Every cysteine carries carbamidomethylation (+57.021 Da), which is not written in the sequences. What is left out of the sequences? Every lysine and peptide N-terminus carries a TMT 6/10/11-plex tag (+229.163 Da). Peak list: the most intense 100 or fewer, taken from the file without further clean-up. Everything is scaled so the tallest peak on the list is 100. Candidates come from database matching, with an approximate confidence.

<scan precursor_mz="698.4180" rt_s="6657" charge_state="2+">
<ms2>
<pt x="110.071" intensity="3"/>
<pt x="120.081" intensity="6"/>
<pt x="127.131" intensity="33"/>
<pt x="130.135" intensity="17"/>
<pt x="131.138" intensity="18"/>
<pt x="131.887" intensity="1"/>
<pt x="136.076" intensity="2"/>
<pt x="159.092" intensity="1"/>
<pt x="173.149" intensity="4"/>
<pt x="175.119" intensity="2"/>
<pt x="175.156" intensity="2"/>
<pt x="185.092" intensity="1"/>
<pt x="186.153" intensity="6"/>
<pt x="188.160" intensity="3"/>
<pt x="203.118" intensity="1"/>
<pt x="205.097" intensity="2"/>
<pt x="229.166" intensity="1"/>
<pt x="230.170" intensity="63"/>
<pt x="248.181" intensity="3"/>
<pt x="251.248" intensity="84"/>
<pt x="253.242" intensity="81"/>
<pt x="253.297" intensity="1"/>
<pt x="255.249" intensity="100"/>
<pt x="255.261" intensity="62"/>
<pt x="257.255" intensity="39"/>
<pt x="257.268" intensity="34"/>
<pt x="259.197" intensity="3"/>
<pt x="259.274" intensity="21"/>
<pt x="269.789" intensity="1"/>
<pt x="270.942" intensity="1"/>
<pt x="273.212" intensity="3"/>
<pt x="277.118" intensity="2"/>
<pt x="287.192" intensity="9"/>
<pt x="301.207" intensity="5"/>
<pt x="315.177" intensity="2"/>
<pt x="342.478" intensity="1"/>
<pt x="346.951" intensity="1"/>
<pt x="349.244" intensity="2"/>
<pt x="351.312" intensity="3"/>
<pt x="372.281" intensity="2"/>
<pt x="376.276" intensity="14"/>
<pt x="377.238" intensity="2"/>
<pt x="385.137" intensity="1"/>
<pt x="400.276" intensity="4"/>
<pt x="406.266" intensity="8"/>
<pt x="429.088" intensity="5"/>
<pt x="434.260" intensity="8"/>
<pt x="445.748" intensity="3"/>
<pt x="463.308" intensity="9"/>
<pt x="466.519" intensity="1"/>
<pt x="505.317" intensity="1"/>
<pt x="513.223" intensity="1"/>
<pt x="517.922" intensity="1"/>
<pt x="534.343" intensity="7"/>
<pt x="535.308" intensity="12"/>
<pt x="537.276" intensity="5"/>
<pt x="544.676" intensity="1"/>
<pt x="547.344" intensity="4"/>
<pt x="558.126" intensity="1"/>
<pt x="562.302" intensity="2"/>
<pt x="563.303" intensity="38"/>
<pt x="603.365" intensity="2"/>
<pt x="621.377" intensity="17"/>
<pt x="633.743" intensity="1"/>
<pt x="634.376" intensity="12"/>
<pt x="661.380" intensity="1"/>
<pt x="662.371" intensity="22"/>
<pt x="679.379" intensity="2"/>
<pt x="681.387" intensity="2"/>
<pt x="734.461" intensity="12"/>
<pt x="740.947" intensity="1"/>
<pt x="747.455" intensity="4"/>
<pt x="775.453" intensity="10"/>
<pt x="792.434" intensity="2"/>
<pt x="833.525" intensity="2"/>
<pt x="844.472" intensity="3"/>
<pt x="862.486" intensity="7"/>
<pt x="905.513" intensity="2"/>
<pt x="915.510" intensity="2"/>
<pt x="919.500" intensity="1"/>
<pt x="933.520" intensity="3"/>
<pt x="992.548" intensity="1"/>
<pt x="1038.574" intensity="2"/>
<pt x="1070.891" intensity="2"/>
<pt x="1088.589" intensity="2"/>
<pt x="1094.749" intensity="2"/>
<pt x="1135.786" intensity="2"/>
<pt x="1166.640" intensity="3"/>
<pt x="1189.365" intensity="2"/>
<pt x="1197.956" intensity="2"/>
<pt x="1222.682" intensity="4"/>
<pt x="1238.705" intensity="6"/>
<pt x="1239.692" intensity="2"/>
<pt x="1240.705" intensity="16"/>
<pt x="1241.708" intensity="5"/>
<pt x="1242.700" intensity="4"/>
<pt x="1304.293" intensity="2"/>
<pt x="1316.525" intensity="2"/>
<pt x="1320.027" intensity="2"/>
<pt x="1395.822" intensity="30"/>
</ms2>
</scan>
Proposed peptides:
* GFEVLSASK 0.99
Chemical formula: C58[13C]8H108N12[15N]2O18; Calculated mass: 1394.8175 Da; Intensity explained: 39%; Bonds covered: 8 of 8; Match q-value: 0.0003; Species: Cyprinodon variegatus; Measured neutral mass: 1394.821 Da
Annotated peaks: Imm-F = 120.081; tag reporter = 127.131; tag reporter = 130.135; tag reporter = 131.138; intact tag = 230.170; a1+ = 259.197; b1+ = 287.192; y1+ = 376.276; a2+ = 406.266; b2+ = 434.260; y2+ = 463.308; y3+ = 534.343; a3+ = 535.308; b3+ = 563.303; y4-H2O+ = 603.365; y4+ = 621.377; a4+ = 634.376; b4+ = 662.371; y5+ = 734.461; a5+ = 747.455; b5+ = 775.453; y6+ = 833.525; b6-H2O+ = 844.472; b6+ = 862.486; b7-H2O+ = 915.510; b7+ = 933.520; p+ = 1395.822

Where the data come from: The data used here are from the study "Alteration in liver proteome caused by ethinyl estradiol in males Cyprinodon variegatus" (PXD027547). The specimen is from Cyprinodon variegatus. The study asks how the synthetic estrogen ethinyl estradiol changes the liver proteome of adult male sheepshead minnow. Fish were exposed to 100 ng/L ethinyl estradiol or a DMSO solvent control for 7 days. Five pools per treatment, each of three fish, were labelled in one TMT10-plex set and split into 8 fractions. Proteolysis: trypsin. Acquisition instrument: LTQ Orbitrap Elite.